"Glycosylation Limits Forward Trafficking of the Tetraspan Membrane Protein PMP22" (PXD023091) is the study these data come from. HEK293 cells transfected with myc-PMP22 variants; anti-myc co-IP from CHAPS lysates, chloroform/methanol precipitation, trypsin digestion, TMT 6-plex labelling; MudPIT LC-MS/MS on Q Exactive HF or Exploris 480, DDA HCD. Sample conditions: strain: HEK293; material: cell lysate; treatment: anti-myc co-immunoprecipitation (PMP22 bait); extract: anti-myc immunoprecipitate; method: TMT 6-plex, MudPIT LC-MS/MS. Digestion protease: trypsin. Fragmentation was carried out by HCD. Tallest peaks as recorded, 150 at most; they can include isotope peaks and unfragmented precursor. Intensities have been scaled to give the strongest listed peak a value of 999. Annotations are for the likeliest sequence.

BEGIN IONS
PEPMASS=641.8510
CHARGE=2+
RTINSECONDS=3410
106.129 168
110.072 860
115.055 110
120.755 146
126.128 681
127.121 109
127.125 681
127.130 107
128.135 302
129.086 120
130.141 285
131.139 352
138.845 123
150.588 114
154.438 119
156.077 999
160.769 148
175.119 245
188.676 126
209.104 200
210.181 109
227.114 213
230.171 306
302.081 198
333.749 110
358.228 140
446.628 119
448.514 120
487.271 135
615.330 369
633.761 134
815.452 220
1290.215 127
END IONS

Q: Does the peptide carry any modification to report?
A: Yes, this peptide has a TMT 6/10/11-plex tag on the N-terminus.

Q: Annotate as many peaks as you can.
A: imm. H (110.072); reporter (126.128); reporter (127.121); reporter (127.125); reporter (127.130); reporter (128.135); reporter (130.141); reporter (131.139); y_1 (156.077); y_2-H2O (209.104); y_2 (227.114); tag ion (230.171); b_1 (358.228); b_2 (487.271); b_3 (615.330); b_5 (815.452)

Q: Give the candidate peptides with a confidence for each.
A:
#1 (+229.16)-QEQVTAAVAH	99%